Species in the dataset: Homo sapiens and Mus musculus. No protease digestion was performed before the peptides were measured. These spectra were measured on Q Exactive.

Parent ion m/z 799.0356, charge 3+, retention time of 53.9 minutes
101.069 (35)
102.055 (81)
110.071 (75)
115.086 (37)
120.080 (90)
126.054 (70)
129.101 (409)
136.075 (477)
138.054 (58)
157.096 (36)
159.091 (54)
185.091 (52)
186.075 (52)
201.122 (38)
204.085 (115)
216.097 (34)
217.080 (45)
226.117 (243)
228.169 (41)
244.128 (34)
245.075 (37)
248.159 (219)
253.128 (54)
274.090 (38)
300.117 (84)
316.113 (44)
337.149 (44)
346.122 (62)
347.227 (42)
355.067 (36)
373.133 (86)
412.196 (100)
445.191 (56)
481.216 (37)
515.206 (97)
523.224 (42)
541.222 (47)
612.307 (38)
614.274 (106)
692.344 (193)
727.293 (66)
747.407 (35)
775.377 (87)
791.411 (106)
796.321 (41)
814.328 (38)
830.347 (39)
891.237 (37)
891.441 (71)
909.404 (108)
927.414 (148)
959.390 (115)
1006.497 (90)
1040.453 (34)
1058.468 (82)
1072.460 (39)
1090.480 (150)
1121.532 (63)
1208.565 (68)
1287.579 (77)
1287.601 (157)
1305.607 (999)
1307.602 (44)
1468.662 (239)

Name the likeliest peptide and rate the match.
ADEPQWSLYPSDSQVSEEVKT - high

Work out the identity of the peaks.
Imm-Q 101.069
y1-H2O 102.055
Imm-Y 136.075
int. PS-CO 157.096
Imm-W 159.091
int. PS 185.091
int. SL 201.122
int. SQ 216.097
int. SE 217.080
int. PQ 226.117
int. VK 228.169
int. DE 245.075
y2 248.159
int. PSD 300.117
b3 316.113
int. SEE 346.122
y3 347.227
int. PQW 412.196
int. VSEE 445.191
int. PSDSQ 515.206
b5 541.222
int. PQWSL 612.307
int. PSDSQV 614.274
y6 692.344
b6 727.293
int. PQWSLY 775.377
y7 791.411
b7-H2O 796.321
b7 814.328
b8-H2O 909.404
b8 927.414
y9 1006.497
b9-H2O 1072.460
b9 1090.480
y10 1121.532
y11 1208.565
y12-H2O 1287.601
y12 1305.607
y13 1468.662

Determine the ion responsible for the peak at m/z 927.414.
m/z 927.414 represents b8, namely the first 8 residues (ADEPQWSL), charge 1+.

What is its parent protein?
Secretogranin-1 (CHGB, P05060, Homo sapiens), residues 134 to 154.

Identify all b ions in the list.
b3, b5, b6, b7, b8 and b9.